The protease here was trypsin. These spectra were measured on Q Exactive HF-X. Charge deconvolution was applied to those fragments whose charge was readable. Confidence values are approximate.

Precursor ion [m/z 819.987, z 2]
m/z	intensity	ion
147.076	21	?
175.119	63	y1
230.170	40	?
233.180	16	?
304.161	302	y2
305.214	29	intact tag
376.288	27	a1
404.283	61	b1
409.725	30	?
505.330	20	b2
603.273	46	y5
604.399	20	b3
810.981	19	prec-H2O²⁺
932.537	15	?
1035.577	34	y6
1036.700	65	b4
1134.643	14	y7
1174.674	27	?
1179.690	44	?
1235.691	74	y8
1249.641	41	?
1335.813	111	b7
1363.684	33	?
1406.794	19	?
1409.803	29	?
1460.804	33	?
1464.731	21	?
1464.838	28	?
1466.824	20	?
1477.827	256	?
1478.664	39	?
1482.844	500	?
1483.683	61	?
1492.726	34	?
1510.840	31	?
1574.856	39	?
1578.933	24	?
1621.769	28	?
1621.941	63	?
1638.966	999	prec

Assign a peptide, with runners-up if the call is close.
[TMTpro]-VTVK[TMTpro]PSDER, probability 99%

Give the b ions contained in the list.
b1, b2, b3, b4 and b7.